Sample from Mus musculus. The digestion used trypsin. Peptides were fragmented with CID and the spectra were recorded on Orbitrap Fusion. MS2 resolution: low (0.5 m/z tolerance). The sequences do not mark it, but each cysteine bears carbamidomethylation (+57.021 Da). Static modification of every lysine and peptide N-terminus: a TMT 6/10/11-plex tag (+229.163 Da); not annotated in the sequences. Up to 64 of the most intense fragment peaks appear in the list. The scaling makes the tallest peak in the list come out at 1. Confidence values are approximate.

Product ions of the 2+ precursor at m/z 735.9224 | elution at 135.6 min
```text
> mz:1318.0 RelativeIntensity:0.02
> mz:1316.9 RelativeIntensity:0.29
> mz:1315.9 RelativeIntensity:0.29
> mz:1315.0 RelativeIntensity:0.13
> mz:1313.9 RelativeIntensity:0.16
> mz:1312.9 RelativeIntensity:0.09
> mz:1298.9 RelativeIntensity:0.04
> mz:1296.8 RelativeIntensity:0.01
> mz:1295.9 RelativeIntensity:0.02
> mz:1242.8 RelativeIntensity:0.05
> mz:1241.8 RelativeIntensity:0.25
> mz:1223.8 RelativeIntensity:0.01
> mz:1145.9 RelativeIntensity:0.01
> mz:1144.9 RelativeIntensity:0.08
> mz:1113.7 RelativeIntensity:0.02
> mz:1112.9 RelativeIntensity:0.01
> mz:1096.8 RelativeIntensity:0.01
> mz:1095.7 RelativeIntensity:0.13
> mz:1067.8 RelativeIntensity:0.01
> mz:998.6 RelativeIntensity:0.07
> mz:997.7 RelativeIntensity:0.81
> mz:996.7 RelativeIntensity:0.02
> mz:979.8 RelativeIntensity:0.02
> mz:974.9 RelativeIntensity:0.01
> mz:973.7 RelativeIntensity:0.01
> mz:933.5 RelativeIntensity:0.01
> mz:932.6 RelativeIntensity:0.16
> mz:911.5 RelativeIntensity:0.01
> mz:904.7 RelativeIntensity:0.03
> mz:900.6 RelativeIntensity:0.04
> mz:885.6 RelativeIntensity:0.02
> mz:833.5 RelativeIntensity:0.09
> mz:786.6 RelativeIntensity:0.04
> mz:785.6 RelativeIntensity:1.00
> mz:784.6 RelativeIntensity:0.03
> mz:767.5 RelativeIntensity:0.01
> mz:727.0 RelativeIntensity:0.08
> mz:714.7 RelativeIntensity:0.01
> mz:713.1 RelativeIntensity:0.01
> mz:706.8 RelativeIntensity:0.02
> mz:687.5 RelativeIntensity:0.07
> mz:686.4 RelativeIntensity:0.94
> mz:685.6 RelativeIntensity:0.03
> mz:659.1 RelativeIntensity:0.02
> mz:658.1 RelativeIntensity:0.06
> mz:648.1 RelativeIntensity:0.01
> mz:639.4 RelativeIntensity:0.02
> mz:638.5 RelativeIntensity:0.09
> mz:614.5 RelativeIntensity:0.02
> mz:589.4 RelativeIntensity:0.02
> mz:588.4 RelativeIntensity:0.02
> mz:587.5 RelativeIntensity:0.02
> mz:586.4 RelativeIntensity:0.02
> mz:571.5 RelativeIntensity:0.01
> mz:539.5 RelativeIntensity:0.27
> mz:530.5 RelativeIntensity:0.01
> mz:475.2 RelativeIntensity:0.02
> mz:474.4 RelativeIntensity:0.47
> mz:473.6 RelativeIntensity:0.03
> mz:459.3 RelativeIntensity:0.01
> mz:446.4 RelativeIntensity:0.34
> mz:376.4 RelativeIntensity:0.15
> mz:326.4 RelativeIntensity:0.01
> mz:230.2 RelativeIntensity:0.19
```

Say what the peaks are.
y(1)+	376.4
y(2)+	539.5
y(3)+	638.5
y(4)+	785.6
y(5)+	900.6
y(6)+	997.7
y(7)+	1144.9
b(2)+	474.4
b(4)+	686.4
b(5)+	833.5
b(6)+	932.6
b(7)+	1095.7
a(2)+	446.4
a(6)+	904.7
prec-H2O++	727.0
b(2)+ 13C	475.2
y(3)+ 13C	639.4
b(4)+ 13C	687.5
y(4)+ 13C	786.6
b(6)+ 13C	933.5
y(6)+ 13C	998.6
b(7)+ 13C	1096.8
y(7)+ 13C	1145.9

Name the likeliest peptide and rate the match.
* PFPDFVYK [confident]

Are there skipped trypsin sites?
No, none.

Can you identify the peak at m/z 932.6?
Peak at m/z 932.6, assigned b(6)+: the first 6 residues (PFPDFV), charge 1+.

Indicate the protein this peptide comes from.
Dihydropyrimidinase-related protein 2 (Dpysl2, O08553), residues 473 to 480.